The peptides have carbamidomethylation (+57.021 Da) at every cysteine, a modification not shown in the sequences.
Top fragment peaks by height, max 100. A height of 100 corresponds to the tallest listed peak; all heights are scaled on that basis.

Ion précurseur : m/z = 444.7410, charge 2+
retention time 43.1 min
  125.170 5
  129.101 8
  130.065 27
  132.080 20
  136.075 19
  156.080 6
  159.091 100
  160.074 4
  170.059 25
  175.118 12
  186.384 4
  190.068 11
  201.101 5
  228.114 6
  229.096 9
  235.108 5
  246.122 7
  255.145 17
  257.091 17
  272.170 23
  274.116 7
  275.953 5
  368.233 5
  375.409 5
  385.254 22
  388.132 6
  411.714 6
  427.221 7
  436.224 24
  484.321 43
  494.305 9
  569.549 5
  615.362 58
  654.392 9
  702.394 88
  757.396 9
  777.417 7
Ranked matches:
- WSMVLPR: secure, 99%
Modifications: none; Molecular formula: C41H65N11O9S; Calculated monoisotopic mass: 887.4687 Da; Precursor mass error: -1.5 ppm; Intensity explained: 62%; Backbone bonds with an ion: 6 of 6; From protein: WDHD1/CFT4 second beta-propeller domain-containing protein (ctf-4, Q19520); Species: Caenorhabditis elegans; Order taken from the database: none
Fragment assignments:
immonium W 159.091
y6 702.394
y5 615.362
y4 484.321
p-17^2 436.224
y2 272.170
y3 385.254
y2-17 255.145
y1 175.118
b2 274.116
a2 246.122

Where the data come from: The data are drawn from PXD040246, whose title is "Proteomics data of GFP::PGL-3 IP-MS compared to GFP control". The sample was obtained from Caenorhabditis elegans. Enzyme: trypsin. These are HCD spectra acquired on Orbitrap Exploris 480.